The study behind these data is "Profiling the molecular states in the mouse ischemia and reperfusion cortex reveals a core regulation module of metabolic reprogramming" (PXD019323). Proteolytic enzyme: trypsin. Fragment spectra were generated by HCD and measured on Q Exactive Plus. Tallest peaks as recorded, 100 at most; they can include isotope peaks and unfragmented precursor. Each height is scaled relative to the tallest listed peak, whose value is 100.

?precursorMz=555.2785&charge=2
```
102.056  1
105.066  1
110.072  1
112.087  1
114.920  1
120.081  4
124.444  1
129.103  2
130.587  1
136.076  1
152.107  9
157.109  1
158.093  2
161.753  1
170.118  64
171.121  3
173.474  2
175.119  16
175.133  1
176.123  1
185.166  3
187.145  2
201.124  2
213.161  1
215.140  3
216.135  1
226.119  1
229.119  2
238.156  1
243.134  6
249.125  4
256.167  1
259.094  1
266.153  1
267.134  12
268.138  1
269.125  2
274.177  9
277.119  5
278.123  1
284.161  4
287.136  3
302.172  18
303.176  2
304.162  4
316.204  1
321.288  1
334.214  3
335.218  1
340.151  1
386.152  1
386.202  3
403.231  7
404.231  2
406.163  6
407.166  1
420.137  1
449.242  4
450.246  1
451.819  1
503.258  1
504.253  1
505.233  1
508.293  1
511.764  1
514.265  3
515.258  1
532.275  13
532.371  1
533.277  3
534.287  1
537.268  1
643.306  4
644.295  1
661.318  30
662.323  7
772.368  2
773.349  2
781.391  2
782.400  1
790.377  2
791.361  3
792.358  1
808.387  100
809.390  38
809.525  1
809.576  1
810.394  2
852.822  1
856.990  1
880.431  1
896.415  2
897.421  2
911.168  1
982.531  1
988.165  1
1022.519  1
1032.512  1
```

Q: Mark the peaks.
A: y1 175.119; y2 304.162; y3 403.231; y4 532.275; y5 661.318; y6 808.387; y7 1022.519; y7++ 511.764; b2 302.172; b3 449.242; y1-H2O 157.109; y1-NH3 158.093; y2-NH3 287.136; y3-NH3 386.202; y4-H2O 514.265; y5-H2O 643.306; y5-NH3 644.295; y6-H2O 790.377; y6-NH3 791.361; b2-H2O 284.161; a2 274.177; int EV-CO 201.124; int EV 229.119; int FE-CO 249.125; int EE 259.094; int FE 277.119; int FEE 406.163; int FEEV 505.233; imm E 102.056; imm R-NH3 112.087; imm F 120.081; y1 isotope 176.123; int FE isotope 278.123; b2 isotope 303.176; y3 isotope 404.231; int FEE isotope 407.166; b3 isotope 450.246; y4 isotope 533.277; y5 isotope 662.323; y6-NH3 isotope 792.358; y6 isotope 809.390; y6 2nd isotope 810.394

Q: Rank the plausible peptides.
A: SK(hib)FEEVER - good

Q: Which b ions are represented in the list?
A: b2 and b3.